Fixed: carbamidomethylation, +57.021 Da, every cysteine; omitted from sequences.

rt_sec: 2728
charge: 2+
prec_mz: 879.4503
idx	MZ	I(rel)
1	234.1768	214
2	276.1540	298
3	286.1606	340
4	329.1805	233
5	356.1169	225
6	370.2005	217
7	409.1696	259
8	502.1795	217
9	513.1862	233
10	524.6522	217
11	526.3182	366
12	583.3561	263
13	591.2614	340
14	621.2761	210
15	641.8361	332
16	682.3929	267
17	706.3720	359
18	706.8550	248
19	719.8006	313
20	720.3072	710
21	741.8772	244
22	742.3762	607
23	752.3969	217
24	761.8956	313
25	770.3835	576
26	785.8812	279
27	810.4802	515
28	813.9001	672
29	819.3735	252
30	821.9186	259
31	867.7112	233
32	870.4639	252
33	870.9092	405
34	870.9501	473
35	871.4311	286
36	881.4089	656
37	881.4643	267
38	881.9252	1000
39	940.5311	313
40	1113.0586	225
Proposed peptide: VALGKNNLEVEDEAGSL (prob. 0.99)
PTMs: none | Formula: C74H124N20O29 | Share of listed intensity explained: 34% | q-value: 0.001 | From protein: Chymotrypsin-C (CTRC, Q7M3E1) | Residues: 84-100 | Species: Bos taurus | Neutral mass: 1756.886 Da | Residues the ladder does not order: V1-N6, N7-L8, E13-A14
Peak annotations: y3 = 276.15, y6 = 591.26, y7 = 720.31, y8 = 819.37, b6 = 583.36, b8 = 810.48, b12²⁺ = 641.84, b14²⁺ = 741.88, b15²⁺ = 770.38, b16²⁺ = 813.90, y4-H2O = 329.18, y15-NH3²⁺ = 785.88

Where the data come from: The sample originates from Bos taurus. The study examines the gut microbiome of a herd of rewilded cattle foraging on forest plants, grasses and seaweeds, using metagenomics, metaproteomics and plant DNA sequencing. Faecal samples from one collection period were analysed by metaproteomics to see which forages are digested and how microbial functions look. Digestion enzyme: trypsin. The data come from timsTOF Pro.